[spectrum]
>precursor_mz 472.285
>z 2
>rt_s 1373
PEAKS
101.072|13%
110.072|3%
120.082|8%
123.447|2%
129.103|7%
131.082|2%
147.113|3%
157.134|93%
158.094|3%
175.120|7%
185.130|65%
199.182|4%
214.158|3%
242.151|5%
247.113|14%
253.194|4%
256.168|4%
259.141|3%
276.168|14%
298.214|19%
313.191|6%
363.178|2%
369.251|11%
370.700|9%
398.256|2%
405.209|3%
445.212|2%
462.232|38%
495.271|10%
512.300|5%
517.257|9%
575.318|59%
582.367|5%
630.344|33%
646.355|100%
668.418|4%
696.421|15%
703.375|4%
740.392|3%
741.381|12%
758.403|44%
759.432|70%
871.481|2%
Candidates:
  ALIALGETR [secure, 99%]
Mods: none
Chemical formula: C41H74N12O13
Monoisotopic mass: 942.5498 Da
Share of listed intensity explained: 58%
Fragment annotation: 175.120 -> y1, 276.168 -> y2, 405.209 -> y3, 462.232 -> y4, 575.318 -> y5, 646.355 -> y6, 185.130 -> b2, 298.214 -> b3, 369.251 -> b4, 158.094 -> y1-NH3, 259.141 -> y2-NH3, 157.134 -> a2, 242.151 -> int ALG

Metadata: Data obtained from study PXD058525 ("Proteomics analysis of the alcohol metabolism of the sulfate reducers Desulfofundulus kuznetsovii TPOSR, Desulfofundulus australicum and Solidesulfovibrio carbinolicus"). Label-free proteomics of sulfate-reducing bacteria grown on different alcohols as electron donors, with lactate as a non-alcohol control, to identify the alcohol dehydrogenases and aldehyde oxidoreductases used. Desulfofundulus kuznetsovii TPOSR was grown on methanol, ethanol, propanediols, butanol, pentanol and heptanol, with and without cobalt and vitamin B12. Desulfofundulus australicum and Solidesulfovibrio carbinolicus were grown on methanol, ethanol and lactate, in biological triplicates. Peptides were produced with trypsin as the protease. The peptide ions were fragmented by HCD; the mass spectrometer was Orbitrap Exploris 480.